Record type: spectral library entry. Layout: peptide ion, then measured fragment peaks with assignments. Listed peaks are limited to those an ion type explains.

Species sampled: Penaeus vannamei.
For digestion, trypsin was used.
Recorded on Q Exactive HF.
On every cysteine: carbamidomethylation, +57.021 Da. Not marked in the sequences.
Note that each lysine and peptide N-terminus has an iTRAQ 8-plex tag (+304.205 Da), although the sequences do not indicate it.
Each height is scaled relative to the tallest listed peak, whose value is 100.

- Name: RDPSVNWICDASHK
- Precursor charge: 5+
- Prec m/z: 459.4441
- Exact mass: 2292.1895
ProductMz	Relative intensity %	label
110.072	100.0	imm H
159.092	20.9	imm W
294.691	5.4	y2++
380.716	3.8	b4++
430.252	4.0	b5++
451.316	42.2	y1+
487.271	19.6	b6++
511.254	15.1	y6++
580.317	11.6	b7++
588.379	3.7	y2+
973.542	4.7	b6+
Est. probability: 0.99

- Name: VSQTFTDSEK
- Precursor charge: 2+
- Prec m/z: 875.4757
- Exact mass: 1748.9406
ProductMz	Relative intensity %	label
305.209	39.7	cleaved tag
376.284	17.2	a1+
404.278	100.0	b1+
451.314	32.2	y1+
473.302	10.4	b2-H2O+
491.312	18.8	b2+
619.374	16.8	b3+
667.392	18.8	y3+
720.420	12.6	b4+
867.474	10.1	b5+
883.455	9.2	y5+
1083.552	16.7	b7+
Est. probability: 0.99